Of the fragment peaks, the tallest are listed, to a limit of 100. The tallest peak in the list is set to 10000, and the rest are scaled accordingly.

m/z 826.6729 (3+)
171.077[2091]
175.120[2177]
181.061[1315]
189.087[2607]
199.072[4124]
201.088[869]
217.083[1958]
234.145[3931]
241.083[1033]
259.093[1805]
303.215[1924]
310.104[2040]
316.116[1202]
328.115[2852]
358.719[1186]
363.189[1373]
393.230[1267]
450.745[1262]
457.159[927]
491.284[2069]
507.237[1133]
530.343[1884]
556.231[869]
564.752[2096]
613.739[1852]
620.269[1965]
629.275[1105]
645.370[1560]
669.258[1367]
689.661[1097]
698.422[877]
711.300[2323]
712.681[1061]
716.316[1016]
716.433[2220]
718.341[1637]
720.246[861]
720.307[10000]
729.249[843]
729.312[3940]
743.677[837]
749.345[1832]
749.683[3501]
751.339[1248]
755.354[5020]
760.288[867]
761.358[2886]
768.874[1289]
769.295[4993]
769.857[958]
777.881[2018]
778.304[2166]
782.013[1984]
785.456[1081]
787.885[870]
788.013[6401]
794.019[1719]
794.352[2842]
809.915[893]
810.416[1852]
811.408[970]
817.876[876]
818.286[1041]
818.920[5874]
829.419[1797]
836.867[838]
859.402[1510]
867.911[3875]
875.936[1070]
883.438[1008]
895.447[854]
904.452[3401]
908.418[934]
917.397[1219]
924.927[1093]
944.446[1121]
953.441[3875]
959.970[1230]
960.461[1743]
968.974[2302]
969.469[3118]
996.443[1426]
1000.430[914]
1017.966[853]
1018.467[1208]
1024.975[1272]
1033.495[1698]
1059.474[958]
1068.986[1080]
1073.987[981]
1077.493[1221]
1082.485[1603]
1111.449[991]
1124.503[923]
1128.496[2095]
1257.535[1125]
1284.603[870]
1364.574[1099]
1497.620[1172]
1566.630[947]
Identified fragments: y2 234.15, y3 363.19, y4 491.28, y6 716.43, y6^2 358.72, y7 883.44, b2 217.08, y6-H2O 698.42, y7-H3PO4 785.46, y7-H3PO4^2 393.23, y8-H3PO4^2 450.75, y15-H3PO4^2 867.91, y16-H3PO4^2 924.93, y17-H3PO4^2 953.44, y18-H3PO4^2 1017.97, y19-H3PO4^2 1082.49, b2-H2O 199.07, b3-H2O 328.12, b4-H2O 457.16, b11-H3PO4 1124.50, b14-H3PO4 1497.62, a2 189.09, p-H3PO4^3 794.02, EEG internal 316.12, p-H3PO4^3+i 794.35, y18-H3PO4^2+i 1018.47
Candidate: ESEEGNPVRGS(ph)EEDS(ph)PKKESK, 99%
PTMs: phosphorylation on S11 and phosphorylation on S15 | Formula: C93H154N28O47P2 | Monoisotopic mass: 2476.9996 Da | Mass error: -1.1 ppm | Stretches of unproven order: E1-S2, E3-D14, P16-K17, S20-K21

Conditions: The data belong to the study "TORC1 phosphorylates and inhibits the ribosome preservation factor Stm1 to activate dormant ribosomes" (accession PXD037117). Species in the dataset: Saccharomyces cerevisiae and Homo sapiens. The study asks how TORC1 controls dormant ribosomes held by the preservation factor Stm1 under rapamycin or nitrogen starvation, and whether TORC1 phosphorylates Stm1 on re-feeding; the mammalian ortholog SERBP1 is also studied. The sample: extract: phosphopeptides (Fe(III)-IMAC enrichment). Instrument = Orbitrap Fusion Lumos.